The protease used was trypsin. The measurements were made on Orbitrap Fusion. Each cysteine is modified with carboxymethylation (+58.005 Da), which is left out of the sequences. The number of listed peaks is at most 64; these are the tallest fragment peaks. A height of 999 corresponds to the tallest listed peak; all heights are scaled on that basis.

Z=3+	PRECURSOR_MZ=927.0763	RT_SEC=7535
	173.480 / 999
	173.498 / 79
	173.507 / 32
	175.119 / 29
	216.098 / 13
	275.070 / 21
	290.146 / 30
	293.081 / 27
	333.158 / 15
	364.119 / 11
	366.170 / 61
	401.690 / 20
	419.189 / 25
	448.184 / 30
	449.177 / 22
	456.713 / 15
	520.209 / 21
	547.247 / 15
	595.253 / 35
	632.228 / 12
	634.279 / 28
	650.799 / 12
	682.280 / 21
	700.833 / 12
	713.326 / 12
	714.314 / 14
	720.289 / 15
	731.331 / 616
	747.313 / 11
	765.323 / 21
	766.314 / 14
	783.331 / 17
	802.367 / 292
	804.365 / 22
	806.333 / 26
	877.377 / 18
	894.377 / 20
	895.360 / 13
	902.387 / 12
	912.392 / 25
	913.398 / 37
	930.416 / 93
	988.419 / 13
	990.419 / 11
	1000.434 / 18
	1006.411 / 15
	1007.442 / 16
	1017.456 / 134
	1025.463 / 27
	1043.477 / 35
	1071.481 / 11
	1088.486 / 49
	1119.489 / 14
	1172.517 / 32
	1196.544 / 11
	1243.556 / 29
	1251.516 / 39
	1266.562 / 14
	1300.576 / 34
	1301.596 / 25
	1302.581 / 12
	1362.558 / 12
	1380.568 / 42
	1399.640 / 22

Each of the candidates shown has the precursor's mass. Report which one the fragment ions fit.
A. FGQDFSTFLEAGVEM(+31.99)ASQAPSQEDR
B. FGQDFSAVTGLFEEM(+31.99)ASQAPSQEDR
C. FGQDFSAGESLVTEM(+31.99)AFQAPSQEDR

Option A. Matched ions (b and y): 25 for A, 19 for B and 14 for C.

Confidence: 0.90
Peak labels: 175.119 = y1 | 216.098 = internal SQ | 275.070 = internal EM(+31.99)-H2O | 290.146 = y2 | 293.081 = internal EM(+31.99) | 333.158 = b3 | 364.119 = internal EM(+31.99)A | 366.170 = y6^2+ | 401.690 = y7^2+ | 419.189 = y3 | 448.184 = b4 | 456.713 = y8-H2O^2+ | 547.247 = y4 | 595.253 = b5 | 634.279 = y5 | 682.280 = b6 | 713.326 = y6-H2O | 714.314 = y6-NH3 | 731.331 = y6 | 765.323 = b7-H2O | 766.314 = b7-NH3 | 783.331 = b7 | 802.367 = y7 | 804.365 = y15^2+ | 912.392 = b8-H2O | 913.398 = y8-NH3 | 930.416 = b8 | 990.419 = y18-NH3^2+ | 1000.434 = y9-NH3 | 1017.456 = y9 | 1025.463 = b9-H2O | 1043.477 = b9 | 1071.481 = y10-NH3 | 1088.486 = y10 | 1172.517 = b10 | 1243.556 = b11 | 1251.516 = y11 | 1300.576 = b12 | 1362.558 = y12-H2O | 1380.568 = y12 | 1399.640 = b13